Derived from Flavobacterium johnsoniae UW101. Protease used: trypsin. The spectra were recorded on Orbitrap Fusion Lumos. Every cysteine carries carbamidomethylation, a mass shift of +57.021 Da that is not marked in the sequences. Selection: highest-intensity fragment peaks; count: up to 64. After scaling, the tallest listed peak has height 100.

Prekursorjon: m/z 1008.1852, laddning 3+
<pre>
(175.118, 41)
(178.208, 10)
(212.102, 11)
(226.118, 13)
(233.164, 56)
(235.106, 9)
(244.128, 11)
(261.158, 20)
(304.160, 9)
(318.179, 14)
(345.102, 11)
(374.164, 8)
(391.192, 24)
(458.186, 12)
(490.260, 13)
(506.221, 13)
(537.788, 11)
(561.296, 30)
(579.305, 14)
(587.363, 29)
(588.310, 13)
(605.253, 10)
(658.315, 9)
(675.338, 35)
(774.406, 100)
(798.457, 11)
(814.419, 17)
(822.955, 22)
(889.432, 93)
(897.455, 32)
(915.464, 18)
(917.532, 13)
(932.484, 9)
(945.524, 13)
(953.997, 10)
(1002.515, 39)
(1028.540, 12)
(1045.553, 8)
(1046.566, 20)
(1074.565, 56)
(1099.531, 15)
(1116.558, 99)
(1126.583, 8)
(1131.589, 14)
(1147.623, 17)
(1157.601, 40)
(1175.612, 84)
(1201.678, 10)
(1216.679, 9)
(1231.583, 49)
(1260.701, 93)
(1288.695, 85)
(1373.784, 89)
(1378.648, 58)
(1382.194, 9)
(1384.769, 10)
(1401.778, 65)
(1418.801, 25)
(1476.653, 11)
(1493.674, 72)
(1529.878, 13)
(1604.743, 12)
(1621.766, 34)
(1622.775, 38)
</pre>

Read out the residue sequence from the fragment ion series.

The 3+ precursor at m/z 1008.1852 corresponds to a neutral mass of 3021.534 Da.

y series, read from the C-terminus, starting from water plus a proton (19.018):
y1 175.118: +156.100 = R
y2 304.160: +129.042 = E
y3 391.192: +87.032 = S
y4 490.260: +99.068 = V
y5 561.296: +71.036 = A
y6 675.338: +114.042 = N
y7 774.406: +99.068 = V
y8 889.432: +115.026 = D
y9 1002.515: +113.083 = L/I
y10 1116.558: +114.043 = N
y11 1231.583: +115.025 = D
y12 1378.648: +147.065 = F
y13 1493.674: +115.026 = D
y14 1621.766: +128.092 = K
Step from the final y ion to the whole peptide (MH+): 1400.78 = a gap, not read here

From the N-terminus, the b series, with one proton (1.007) as its origin:
b2 261.158: +260.151 = maybe F + L/I; order not shown
b3 318.179: +57.021 = G
b5 587.363: +269.184 = maybe L/I + R; order not shown
b7 798.457: +211.094 = maybe N + P; order not shown
b8 945.524: +147.067 = F
b9 1074.565: +129.041 = E
b10 1175.612: +101.047 = T
b11 1288.695: +113.083 = L/I
b12 1401.778: +113.083 = L/I
b13 1529.878: +128.100 = K

That gives [gap 260.151]G[gap 269.184][gap 211.094]FETLLKDFDNLDVNAVSER; these steps do not settle the rest. Read L as L or I.

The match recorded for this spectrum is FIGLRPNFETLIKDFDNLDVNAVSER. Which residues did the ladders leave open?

FI accounts for the 260.151 gap (calc. 260.152).
LR accounts for the 269.184 gap (calc. 269.185).
PN accounts for the 211.094 gap (calc. 211.096).
Whole peptide: calculated 3021.556 Da, measured 3021.534.

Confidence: 99%
Assigned peaks: y1 = 175.12 | PN internal = 212.10 | a2 = 233.16 | KD internal = 244.13 | b2 = 261.16 | y2 = 304.16 | b3 = 318.18 | y3-NH3 = 374.16 | y3 = 391.19 | DNLD internal = 458.19 | y4 = 490.26 | KDFD internal = 506.22 | b9++ = 537.79 | y5 = 561.30 | b10-H2O++ = 579.31 | b5 = 587.36 | b10++ = 588.31 | y6-NH3 = 658.32 | y6 = 675.34 | y7 = 774.41 | b7 = 798.46 | b14++ = 822.96 | y8 = 889.43 | y16-H2O++ = 915.46 | a8 = 917.53 | b8 = 945.52 | b16++ = 954.00 | y9 = 1002.52 | a9 = 1046.57 | b9 = 1074.57 | y10-NH3 = 1099.53 | y10 = 1116.56 | a10 = 1147.62 | b10-H2O = 1157.60 | b10 = 1175.61 | y11 = 1231.58 | a11 = 1260.70 | b11 = 1288.70 | a12 = 1373.78 | y12 = 1378.65 | b12 = 1401.78 | y13-NH3 = 1476.65 | y13 = 1493.67 | b13 = 1529.88 | y14-NH3 = 1604.74 | y14 = 1621.77 | y14 M+1 = 1622.78